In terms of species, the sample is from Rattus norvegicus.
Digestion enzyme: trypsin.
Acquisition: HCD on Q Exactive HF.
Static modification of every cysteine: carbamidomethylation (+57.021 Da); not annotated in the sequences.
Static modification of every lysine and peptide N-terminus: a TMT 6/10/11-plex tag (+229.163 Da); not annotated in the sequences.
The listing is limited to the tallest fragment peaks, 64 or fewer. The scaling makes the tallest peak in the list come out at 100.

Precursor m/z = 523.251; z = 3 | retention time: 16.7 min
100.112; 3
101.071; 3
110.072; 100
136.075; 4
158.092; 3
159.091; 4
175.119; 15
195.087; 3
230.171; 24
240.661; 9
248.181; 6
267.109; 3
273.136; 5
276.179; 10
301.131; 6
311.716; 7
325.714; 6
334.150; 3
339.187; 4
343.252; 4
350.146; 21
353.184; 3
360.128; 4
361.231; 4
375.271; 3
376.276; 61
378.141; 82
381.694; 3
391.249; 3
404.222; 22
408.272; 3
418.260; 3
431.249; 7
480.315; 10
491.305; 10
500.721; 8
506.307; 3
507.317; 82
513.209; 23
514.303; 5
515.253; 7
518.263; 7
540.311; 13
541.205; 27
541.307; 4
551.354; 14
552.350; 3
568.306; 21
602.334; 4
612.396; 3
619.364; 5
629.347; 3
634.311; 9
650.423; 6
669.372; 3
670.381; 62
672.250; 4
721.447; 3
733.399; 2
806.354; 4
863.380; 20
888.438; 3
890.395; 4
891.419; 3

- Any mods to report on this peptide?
  No.

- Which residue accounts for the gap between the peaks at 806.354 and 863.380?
  The two peaks differ by 57.026; this matches glycine (G), residue mass 57.021.

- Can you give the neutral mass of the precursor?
  It comes to 1566.731 Da, via (m/z − 1.00728) × 3.

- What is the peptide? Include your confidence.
  SGGHHGGDWSWR
Match probability: 99%
Could also be: n/a

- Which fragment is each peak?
  175.119: y1, 634.311: y4, 806.354: y6, 863.380: y7, 500.721: y8++, 431.249: b3, 568.306: b4, 353.184: b5++, 381.694: b6++, 158.092: y1-NH3, 540.311: a4, 110.072: imm. H, 159.091: imm. W, 230.171: whole tag

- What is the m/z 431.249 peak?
  m/z 431.249 is b3: the first 3 residues (SGG), charge 1+.

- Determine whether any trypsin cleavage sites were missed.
  Zero missed sites.